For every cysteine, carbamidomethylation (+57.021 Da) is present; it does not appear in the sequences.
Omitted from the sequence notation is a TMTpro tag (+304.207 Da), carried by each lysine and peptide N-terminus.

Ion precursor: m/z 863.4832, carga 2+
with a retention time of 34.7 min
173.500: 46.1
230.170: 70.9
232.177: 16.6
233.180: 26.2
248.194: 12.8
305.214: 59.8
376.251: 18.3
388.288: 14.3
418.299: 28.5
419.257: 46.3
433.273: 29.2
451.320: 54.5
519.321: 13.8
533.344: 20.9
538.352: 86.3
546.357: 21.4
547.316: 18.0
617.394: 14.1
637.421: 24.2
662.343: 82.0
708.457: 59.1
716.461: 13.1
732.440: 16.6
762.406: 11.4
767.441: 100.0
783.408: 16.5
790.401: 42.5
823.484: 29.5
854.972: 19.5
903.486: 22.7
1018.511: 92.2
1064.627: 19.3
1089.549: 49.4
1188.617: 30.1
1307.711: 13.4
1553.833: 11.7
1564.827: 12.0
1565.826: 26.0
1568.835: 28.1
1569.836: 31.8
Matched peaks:
451.320  y1 +K
538.352  y2 +S
1064.627  y6
1307.711  y8 +QD
419.257  b1 +N
547.316  b2 +Q
662.343  b3 +D
1188.617  b7
519.321  a2
854.972  precursor-NH3^2
305.214  cleaved tag
Assignment: NQDRPCLSK - very likely
Elemental formula: C60[13C]14H126N18[15N]4O22S
Theoretical neutral mass: 1724.9489 Da
Error: +1.7 ppm
Bond coverage: 5 of 8
From protein: Ceramide synthase 4 (Cers4, A0ABK0LSK3)
Protein's organism: Rattus norvegicus
Order not fixed by the main ion series: R4-L7

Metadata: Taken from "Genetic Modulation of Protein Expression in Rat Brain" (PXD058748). This one is from Rattus norvegicus. Sample details: material: whole brain. The protease used was trypsin. Acquisition details: instrument Orbitrap Fusion, fragmentation HCD.